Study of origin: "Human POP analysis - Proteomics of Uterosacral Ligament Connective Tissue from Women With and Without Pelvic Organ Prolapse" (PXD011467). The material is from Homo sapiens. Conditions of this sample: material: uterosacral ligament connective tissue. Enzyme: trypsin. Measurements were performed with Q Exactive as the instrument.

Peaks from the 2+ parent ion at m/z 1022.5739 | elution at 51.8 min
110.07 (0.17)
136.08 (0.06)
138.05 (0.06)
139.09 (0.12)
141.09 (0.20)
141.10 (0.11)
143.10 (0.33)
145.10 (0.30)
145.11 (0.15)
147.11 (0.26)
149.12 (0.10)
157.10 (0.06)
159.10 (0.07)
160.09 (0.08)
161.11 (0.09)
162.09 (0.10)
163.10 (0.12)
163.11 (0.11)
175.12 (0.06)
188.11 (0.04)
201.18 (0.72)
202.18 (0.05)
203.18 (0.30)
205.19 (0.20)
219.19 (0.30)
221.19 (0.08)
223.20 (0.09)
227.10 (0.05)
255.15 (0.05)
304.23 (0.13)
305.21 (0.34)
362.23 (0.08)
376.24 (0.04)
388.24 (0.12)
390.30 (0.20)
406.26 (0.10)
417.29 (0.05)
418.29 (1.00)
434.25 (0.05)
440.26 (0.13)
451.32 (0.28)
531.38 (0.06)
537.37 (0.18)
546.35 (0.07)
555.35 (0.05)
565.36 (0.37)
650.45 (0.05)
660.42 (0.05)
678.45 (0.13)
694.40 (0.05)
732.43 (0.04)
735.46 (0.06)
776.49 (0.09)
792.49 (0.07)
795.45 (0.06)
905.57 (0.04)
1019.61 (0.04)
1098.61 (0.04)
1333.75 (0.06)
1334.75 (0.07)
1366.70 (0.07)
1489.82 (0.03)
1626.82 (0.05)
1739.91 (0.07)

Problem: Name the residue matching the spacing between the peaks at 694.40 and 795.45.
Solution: The separation is 101.05, consistent with threonine (T) at residue mass 101.05.

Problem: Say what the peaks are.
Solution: whole tag 305.21; a1 390.30; b1 418.29; y1 451.32; a2 537.37; b2 565.36; a3 650.45; b3 678.45; y3 694.40; b4 735.46; b5 792.49; y4 795.45; b6 905.57; b7 1019.61; y10 1366.70

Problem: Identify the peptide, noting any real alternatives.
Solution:
1. (+304.21)-LFIGGLNTETNEK(+304.21), 0.99

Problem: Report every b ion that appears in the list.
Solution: b1, b2, b3, b4, b5, b6 and b7.

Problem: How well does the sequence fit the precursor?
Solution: The calculated m/z equals 1022.5804; accordingly, the error equals -6.3 ppm.

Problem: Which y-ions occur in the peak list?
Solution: y1, y3, y4 and y10.

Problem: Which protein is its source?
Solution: RNA-binding motif protein, X chromosome (RBMX, P38159), residues 10 to 22 (shared; other genes: 1).